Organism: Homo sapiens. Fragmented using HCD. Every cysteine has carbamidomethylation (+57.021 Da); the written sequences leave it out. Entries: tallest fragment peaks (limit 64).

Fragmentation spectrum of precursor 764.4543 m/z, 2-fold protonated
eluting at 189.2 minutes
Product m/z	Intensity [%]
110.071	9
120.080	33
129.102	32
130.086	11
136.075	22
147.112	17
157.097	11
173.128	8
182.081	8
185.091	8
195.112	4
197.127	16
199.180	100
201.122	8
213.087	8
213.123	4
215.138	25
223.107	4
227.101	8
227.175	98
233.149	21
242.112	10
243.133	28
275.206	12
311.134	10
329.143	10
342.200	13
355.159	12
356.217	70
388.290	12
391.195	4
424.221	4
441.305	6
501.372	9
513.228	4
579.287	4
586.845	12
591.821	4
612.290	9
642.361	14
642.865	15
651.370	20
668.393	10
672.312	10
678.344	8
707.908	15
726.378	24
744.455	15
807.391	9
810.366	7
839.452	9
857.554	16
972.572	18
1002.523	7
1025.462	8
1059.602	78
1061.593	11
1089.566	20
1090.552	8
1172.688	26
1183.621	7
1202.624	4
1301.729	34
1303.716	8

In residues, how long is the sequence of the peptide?
It contains 13 residues.

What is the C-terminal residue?
Residue: lysine (K).

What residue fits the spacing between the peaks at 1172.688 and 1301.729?
Gap 129.041: glutamate (E), residue mass 129.043.

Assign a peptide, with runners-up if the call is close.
{"LLEISDLNELLKK": "near certain"}

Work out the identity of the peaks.
147.112: y1; 275.206: y2; 388.290: y3; 501.372: y4; 744.455: y6; 972.572: y8; 1059.602: y9; 1172.688: y10; 586.845: y10(2+); 1301.729: y11; 651.370: y11(2+); 707.908: y12(2+); 227.175: b2; 356.217: b3; 129.102: y1-18; 130.086: y1-17; 642.361: y11-18(2+); 199.180: a2; 173.128: int(IS-28); 201.122: int(IS); 215.138: int(LE-28); 243.133: int(LE); 642.865: y11-18(2+)+i

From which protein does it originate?
Large ribosomal subunit protein bL12m (MRPL12, P52815), residues 76 to 88.

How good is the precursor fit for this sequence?
Theoretical m/z 764.4533; mass error +1.4 ppm.

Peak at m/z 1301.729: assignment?
The signal at m/z 1301.729 corresponds to y11, namely the last 11 residues (EISDLNELLKK), charge 1+.